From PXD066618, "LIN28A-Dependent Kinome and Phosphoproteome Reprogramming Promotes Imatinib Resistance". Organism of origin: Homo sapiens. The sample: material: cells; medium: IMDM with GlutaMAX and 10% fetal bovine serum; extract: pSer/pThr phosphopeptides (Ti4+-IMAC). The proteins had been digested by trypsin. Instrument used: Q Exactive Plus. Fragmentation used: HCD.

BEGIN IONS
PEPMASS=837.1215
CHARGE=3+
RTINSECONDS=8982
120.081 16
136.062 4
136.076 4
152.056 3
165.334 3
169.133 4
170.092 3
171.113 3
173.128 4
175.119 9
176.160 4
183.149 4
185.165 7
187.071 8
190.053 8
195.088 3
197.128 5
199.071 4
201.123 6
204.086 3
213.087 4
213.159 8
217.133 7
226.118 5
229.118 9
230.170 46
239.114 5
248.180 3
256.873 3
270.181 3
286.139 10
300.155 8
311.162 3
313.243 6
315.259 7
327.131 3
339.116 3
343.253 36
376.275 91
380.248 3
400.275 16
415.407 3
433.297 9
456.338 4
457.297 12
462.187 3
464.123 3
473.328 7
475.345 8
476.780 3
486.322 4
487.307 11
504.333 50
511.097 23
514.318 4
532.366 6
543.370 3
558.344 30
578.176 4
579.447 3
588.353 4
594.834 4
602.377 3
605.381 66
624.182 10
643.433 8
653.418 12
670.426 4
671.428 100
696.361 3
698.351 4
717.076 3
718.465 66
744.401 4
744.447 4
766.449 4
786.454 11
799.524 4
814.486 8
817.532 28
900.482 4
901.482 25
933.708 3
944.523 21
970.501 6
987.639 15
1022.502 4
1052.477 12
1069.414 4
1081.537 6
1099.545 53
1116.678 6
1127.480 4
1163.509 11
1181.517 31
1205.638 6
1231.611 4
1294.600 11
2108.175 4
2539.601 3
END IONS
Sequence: (tmt)-LGGTIDDC(triox)ELVEGLVLTQK(tmt) [probable]
Elemental formula: C102[13C]8H187N23[15N]2O38S; Precursor mass error: +1.1 ppm; Explained intensity: 69%; Organism: Homo sapiens
Fragment annotation: 376.275 is y1, 504.333 is y2, 605.381 is y3, 718.465 is y4, 817.532 is y5, 987.639 is y7, 1116.678 is y8, 343.253 is b1, 400.275 is b2, 457.297 is b3, 558.344 is b4, 671.428 is b5, 786.454 is b6, 901.482 is b7, 1052.477 is b8, 1181.517 is b9, 1294.600 is b10, 486.322 is y2-H2O, 487.307 is y2-NH3, 588.353 is y3-NH3, 799.524 is y5-H2O, 653.418 is b5-H2O, 1163.509 is b9-H2O, 315.259 is a1, 643.433 is a5, 171.113 is internal GL, 185.165 is internal LV-CO, 187.071 is internal EG, 201.123 is internal ID-CO, 213.159 is internal LV, 229.118 is internal ID, 270.181 is internal GLV, 286.139 is internal VEG, 300.155 is internal EGL, 511.097 is internal DDC(triox)E, 230.170 is tag ion